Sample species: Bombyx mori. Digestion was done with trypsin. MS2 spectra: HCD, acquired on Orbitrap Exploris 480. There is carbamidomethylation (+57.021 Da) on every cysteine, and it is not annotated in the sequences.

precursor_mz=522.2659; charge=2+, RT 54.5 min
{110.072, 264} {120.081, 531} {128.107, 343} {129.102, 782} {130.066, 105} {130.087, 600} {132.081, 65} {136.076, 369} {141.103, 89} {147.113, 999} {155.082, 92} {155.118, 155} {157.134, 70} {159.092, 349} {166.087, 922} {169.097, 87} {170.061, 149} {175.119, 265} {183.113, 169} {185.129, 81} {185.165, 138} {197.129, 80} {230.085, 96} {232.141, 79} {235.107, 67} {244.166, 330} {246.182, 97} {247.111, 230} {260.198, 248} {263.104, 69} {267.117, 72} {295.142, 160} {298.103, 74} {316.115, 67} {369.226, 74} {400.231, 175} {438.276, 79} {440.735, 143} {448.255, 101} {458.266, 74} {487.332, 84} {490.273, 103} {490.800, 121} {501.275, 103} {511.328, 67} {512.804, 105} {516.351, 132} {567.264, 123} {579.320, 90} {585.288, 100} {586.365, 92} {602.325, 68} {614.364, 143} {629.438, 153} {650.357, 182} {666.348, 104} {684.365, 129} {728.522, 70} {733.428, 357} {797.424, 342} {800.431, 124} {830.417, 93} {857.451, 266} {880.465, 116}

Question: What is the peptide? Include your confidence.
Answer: VM[Oxidation]FAM[Oxidation]TAIK
How sure: very high

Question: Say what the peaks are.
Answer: immonium F (120.081); y1-H2O+ (129.102); y1-NH3+ (130.087); y1+ (147.113); b2-CH4SO+ (183.113); b2+ (247.111); y2+ (260.198); y5+ (579.320); y6+ (650.357); y7-CH4SO+ (733.428); y7+ (797.424); y8-CH4SO+ (880.465)